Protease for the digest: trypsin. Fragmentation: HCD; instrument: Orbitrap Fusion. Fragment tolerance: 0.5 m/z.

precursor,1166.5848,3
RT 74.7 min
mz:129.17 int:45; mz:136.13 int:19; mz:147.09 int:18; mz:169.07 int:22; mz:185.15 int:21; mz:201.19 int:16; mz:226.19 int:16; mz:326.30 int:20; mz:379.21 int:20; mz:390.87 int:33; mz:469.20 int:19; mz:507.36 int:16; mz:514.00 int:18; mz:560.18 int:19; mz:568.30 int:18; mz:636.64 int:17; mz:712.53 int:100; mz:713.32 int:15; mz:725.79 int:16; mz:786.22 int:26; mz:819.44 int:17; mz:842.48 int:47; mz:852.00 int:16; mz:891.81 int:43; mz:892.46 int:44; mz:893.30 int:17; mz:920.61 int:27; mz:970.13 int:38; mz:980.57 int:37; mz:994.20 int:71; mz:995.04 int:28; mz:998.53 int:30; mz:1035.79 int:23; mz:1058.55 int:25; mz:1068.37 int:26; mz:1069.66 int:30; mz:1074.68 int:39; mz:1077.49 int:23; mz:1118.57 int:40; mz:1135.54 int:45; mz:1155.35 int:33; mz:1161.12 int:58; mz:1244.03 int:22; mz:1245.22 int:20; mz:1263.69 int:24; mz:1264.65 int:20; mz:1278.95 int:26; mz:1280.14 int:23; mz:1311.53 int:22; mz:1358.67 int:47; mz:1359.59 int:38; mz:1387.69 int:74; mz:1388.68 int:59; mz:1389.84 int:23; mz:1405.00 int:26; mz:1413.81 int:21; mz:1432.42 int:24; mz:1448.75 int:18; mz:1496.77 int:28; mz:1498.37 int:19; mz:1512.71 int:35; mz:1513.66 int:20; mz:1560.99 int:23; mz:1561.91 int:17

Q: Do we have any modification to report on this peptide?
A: The answer is no.

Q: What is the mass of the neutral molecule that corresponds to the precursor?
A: 3496.733 Da, i.e. (m/z − 1.00728) × 3.

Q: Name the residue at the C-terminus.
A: Residue: lysine (K).

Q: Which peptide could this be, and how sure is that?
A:
* LRAARPDIQISSDFIVGFPGETTQDFEQTMK [firm]

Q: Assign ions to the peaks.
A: y1 (147.09), y3 (379.21), y4 (507.36), y8^2 (514.00), b5 (568.30), b7^2 (390.87), b13^2 (712.53), b14^2 (786.22), b15^2 (842.48), b16^2 (892.46), b17^2 (920.61), b18^2 (994.20), b21^2 (1135.54), b25^2 (1358.67), b29^3 (1074.68), y1-18 (129.17)

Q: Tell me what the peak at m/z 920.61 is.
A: You are looking at b17^2 at m/z 920.61, which corresponds to the first 17 residues (LRAARPDIQISSDFIVG), charge 2+.

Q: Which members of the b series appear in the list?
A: b5, b7, b13, b14, b15, b16, b17, b18, b21, b25 and b29.

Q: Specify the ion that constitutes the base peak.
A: m/z 712.53 is labelled b13^2, which refers to the first 13 residues (LRAARPDIQISSD), charge 2+.

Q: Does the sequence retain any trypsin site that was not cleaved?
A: missed=1; after R2.